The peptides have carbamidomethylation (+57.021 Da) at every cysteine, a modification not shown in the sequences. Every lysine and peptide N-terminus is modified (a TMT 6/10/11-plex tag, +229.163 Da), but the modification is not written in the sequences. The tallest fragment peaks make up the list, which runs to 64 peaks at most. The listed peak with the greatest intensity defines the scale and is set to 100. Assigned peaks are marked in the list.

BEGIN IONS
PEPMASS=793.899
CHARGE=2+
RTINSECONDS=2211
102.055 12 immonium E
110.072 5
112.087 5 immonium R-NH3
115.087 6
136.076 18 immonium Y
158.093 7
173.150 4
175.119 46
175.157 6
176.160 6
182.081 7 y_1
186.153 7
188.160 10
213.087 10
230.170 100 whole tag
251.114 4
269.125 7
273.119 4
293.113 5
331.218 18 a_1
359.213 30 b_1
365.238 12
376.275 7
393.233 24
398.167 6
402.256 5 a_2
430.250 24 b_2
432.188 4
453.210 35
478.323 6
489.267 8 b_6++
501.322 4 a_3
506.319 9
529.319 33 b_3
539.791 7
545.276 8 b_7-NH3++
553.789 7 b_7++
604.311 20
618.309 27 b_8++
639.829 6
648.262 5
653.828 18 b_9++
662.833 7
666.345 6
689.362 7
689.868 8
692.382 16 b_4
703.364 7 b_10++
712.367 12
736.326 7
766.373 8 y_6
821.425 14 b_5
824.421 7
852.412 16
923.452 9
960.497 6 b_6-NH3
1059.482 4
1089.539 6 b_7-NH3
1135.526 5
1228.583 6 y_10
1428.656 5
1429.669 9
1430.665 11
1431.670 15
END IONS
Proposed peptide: EAVYEREEAVY - 0.99
Modified residues: only the fixed ones
Calculated mass: 1585.7827 Da
Bonds covered: 10 of 10
Protein match: Titin (Ttn, A2ASS6)
Location: 9941-9951
Organism: Mus musculus
Measured neutral mass: 1585.783 Da

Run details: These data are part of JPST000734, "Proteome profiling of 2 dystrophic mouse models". Taxonomy: Mus musculus. Digest: trypsin. The measurements used Q Exactive as the mass spectrometer and HCD for fragmentation.